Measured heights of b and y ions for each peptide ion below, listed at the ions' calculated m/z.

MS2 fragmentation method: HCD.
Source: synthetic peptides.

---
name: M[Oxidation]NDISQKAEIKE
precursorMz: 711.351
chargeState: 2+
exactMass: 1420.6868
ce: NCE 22
data:
  148.060: 7  # y1
  262.086: 15  # b2
  276.155: 62  # y2
  377.113: 36  # b3
  389.239: 46  # y3
  490.197: 21  # b4
  517.235: 12  # b9²⁺
  518.282: 13  # y4
  573.777: 6  # b10²⁺
  589.319: 14  # y5
  637.824: 47  # b11²⁺
  637.833: 47  # y11²⁺
  705.287: 7  # b6
  717.414: 8  # y6
  833.382: 7  # b7
  845.473: 7  # y7
  904.419: 10  # b8
  932.505: 46  # y8
  1033.462: 64  # b9
  1045.589: 22  # y9
  1146.546: 100  # b10
  1160.616: 15  # y10
  1274.659: 7  # y11

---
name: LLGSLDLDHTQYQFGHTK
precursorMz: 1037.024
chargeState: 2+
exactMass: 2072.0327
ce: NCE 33
data:
  147.113: 8  # y1
  227.175: 74  # b2
  248.160: 66  # y2
  284.197: 41  # b3
  371.229: 45  # b4
  385.219: 67  # y3
  442.241: 93  # y4
  589.309: 100  # y5
  599.340: 35  # b6
  623.802: 8  # y10²⁺
  681.315: 12  # y11²⁺
  717.368: 42  # y6
  737.857: 26  # y12²⁺
  795.371: 24  # y13²⁺
  827.451: 32  # b8
  880.431: 68  # y7
  913.447: 10  # b16²⁺
  923.940: 55  # y16²⁺
  963.971: 12  # b17²⁺
  964.510: 69  # b9
  980.482: 38  # y17²⁺
  1008.490: 36  # y8
  1065.557: 20  # b10
  1109.537: 99  # y9
  1193.616: 26  # b11
  1246.596: 79  # y10
  1356.679: 26  # b12
  1361.623: 53  # y11
  1474.707: 14  # y12
  1484.738: 30  # b13
  1589.734: 14  # y13
  1631.806: 10  # b14

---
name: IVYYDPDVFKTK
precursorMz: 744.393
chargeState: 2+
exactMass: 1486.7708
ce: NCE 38
data:
  147.113: 6  # y1
  213.160: 88  # b2
  248.160: 25  # y2
  376.255: 28  # y3
  417.740: 10  # y7²⁺
  475.253: 2  # y8²⁺
  523.324: 40  # y4
  556.785: 1  # y9²⁺
  622.392: 28  # y5
  671.340: 2  # b11²⁺
  834.472: 100  # y7
  866.393: 1  # b7
  949.499: 18  # y8
  1112.562: 14  # y9
  1275.626: 12  # y10
  1374.694: 2  # y11

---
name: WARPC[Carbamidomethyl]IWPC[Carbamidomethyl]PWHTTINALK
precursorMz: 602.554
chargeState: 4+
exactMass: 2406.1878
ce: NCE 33
data:
  147.113: 49  # y1
  256.142: 15  # b4²⁺
  260.197: 17  # y2
  331.234: 9  # y3
  336.158: 17  # b5²⁺
  392.700: 10  # b6²⁺
  414.225: 10  # b3
  445.277: 7  # y4
  449.261: 17  # y8²⁺
  479.915: 8  # y12³⁺
  485.739: 18  # b7²⁺
  542.301: 4  # y9²⁺
  590.827: 52  # y10²⁺
  659.409: 16  # y6
  670.843: 28  # y11²⁺
  671.308: 57  # b5
  719.369: 73  # y12²⁺
  741.043: 18  # y18³⁺
  760.456: 37  # y7
  784.392: 100  # b6
  812.409: 10  # y13²⁺
  897.515: 36  # y8
  970.472: 14  # b7
  1083.595: 3  # y9
  1180.647: 54  # y10

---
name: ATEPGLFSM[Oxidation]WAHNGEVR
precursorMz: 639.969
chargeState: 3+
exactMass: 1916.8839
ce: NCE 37
data:
  173.092: 31  # b2
  175.119: 31  # y1
  274.187: 62  # y2
  356.180: 18  # y6²⁺
  391.699: 6  # y7²⁺
  460.251: 23  # y4
  484.738: 7  # y8²⁺
  558.256: 8  # y9²⁺
  574.294: 71  # y5
  601.772: 25  # y10²⁺
  675.306: 24  # y11²⁺
  711.353: 100  # y6
  760.359: 26  # y13²⁺
  782.390: 84  # y7
  808.886: 23  # y14²⁺
  968.470: 78  # y8
  1202.537: 10  # y10

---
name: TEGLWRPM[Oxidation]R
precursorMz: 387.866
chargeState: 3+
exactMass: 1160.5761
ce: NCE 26
data:
  175.119: 9  # y1
  210.107: 1  # y3²⁺
  231.098: 14  # b2
  288.119: 3  # b3
  288.158: 3  # y4²⁺
  381.197: 11  # y5²⁺
  419.207: 5  # y3
  437.739: 5  # y6²⁺
  466.250: 100  # y7²⁺
  530.771: 35  # y8²⁺